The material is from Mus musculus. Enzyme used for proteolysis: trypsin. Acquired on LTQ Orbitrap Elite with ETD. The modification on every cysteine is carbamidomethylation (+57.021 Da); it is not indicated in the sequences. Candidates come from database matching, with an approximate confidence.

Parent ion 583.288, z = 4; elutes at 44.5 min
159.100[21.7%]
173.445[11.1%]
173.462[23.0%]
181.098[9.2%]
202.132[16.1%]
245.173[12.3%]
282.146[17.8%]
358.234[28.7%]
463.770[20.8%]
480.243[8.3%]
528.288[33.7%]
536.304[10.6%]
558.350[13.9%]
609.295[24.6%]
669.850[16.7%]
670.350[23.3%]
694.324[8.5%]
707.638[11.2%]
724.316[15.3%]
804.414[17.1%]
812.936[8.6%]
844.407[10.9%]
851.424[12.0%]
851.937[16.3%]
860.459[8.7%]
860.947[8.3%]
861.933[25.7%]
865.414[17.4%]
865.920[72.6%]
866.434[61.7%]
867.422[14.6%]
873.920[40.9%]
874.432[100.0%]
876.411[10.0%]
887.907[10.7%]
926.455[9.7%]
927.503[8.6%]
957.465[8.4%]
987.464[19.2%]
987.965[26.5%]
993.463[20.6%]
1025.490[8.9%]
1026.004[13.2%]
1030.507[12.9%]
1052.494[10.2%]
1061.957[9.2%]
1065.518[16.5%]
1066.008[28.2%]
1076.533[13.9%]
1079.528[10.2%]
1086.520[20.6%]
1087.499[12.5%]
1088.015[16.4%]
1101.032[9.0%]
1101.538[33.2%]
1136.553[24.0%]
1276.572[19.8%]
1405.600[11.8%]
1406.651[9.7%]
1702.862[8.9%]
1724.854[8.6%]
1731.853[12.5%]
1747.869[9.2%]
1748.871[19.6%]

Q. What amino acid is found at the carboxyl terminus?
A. Lysine (K)

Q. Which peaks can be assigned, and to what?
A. 181.098 -> c1+; 202.132 -> z2+; 282.146 -> c2+; 358.234 -> z3+; 463.770 -> z8++; 480.243 -> c4+; 528.288 -> z9++; 558.350 -> z5+; 609.295 -> c5+; 669.850 -> z12++; 670.350 -> z12++ 13C; 724.316 -> c6+; 804.414 -> z15++; 861.933 -> z16++; 926.455 -> z17++; 987.464 -> c18++; 987.965 -> c18++ 13C; 993.463 -> c9+; 1065.518 -> c19++; 1101.032 -> c20++; 1276.572 -> c12+; 1405.600 -> c13+

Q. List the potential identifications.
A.
#1 YTTPEDATPEPGEDPRVTRAK (99%)

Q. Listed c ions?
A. c1, c2, c4, c5, c6, c9, c12, c13, c18, c19 and c20.

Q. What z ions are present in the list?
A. z2, z3, z5, z8, z9, z12, z15, z16 and z17.

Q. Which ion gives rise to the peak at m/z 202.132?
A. Peak m/z 202.132 -> z2+: the last 2 residues (AK), charge 1+.